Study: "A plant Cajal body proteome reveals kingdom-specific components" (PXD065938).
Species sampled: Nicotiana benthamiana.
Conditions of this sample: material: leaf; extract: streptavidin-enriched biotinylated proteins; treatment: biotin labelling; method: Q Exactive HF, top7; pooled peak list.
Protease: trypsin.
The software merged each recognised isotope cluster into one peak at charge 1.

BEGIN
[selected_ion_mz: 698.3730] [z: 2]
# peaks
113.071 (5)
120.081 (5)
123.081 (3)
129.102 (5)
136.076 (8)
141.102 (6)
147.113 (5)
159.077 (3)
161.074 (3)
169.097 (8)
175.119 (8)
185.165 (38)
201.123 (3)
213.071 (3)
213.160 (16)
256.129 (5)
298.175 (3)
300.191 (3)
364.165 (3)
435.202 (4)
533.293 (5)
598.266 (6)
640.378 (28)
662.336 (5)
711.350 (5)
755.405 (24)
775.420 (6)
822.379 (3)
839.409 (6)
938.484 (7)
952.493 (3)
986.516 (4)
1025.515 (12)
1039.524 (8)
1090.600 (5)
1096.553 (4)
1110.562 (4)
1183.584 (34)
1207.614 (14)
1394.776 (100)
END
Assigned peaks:
ion	m/z
y1+	147.113
y5+	533.293
y6+	662.336
y7+	775.420
y8+	938.484
y9+	1025.515
y10+	1096.553
y11+	1183.584
b2+	213.160
b3+	300.191
y1-H2O+	129.102
a2+	185.165
immonium Y	136.076
Sequences that fit:
1) IVSASYLESEGLK (prob. 99%)
PTMs: none
Intensity explained: 35%
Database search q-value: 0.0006
Order taken from the database: I1-V2, S9-L12